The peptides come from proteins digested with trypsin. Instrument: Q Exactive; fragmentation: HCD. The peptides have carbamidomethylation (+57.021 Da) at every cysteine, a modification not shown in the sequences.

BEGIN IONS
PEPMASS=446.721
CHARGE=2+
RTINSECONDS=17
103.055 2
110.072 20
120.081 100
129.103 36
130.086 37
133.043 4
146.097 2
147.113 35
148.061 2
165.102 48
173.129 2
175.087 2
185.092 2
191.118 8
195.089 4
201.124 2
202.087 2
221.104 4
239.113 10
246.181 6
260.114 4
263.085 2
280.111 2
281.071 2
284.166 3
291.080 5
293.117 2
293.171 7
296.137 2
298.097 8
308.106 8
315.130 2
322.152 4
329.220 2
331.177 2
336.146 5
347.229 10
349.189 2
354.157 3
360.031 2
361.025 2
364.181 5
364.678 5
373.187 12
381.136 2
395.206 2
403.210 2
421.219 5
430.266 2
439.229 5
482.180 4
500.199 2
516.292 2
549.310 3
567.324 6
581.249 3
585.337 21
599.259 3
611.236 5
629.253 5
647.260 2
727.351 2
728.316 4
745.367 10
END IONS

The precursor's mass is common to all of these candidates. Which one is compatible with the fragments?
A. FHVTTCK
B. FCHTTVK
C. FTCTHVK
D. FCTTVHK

B = FCHTTVK. Matches (b and y ions) = 3 for A, 9 for B, 5 for C and 6 for D.

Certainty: 99%
Peak labels: 147.113 (y1 +K), 246.181 (y2 +V), 347.229 (y3 +T), 585.337 (y5 +HT), 293.171 (y5(2+)), 745.367 (y6 +C), 373.187 (y6(2+)), 308.106 (b2 +FC), 647.260 (b5 +HTT), 129.103 (y1-18), 130.086 (y1-17), 329.220 (y3-18), 430.266 (y4-18), 567.324 (y5-18), 284.166 (y5-18(2+)), 727.351 (y6-18), 364.181 (y6-18(2+)), 629.253 (b5-18), 315.130 (b5-18(2+)), 728.316 (b6-18), 280.111 (a2), 173.129 (int TV-28), 201.124 (int TV), 221.104 (int HT-18), 239.113 (int HT), 298.097 (int CH), 439.229 (int HTTV), 110.072 (imm(H)), 120.081 (imm(F)), 133.043 (imm(C(cam)))